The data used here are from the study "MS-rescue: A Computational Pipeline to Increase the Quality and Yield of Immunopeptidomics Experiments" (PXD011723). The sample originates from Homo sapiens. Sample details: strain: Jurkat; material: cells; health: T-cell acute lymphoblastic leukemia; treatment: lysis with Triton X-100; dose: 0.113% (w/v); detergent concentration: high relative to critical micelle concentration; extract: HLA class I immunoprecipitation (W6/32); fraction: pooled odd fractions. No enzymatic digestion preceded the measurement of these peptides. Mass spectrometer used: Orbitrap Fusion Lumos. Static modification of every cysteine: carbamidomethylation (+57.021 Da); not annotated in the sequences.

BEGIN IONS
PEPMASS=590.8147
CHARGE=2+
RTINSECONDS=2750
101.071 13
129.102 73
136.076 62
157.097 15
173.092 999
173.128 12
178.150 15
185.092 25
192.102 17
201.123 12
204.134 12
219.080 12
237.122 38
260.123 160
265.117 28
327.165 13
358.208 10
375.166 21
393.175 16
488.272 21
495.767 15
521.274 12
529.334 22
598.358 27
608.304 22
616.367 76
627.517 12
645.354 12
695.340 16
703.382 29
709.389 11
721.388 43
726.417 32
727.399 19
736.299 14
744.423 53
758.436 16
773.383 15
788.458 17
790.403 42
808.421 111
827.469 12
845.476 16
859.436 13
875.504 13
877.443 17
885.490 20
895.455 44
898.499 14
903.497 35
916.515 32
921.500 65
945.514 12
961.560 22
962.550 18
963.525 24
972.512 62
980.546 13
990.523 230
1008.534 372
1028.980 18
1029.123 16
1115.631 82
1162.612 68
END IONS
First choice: YTQKSLSLSPG, 0.99
Formula: C52H85N13O18; Species: Homo sapiens; Order not shown by the fragments: Y1-T2, P10-G11
Matched peaks: 101.071 Q immonium, 136.076 Y immonium, 157.097 int(SP-CO), 173.092 y2, 173.128 int(SL-CO), 185.092 int(SP), 201.123 int(SL), 237.122 a2, 260.123 y3, 265.117 b2, 358.208 int(TQK), 375.166 b3-H2O, 393.175 b3, 495.767 b9-H2O++, 521.274 b4, 608.304 b5, 703.382 b6-H2O, 721.388 b6, 788.458 y8, 790.403 b7-H2O, 808.421 b7, 898.499 y9-H2O, 903.497 b8-H2O, 916.515 y9, 921.500 b8, 980.546 a9, 990.523 b9-H2O, 1008.534 b9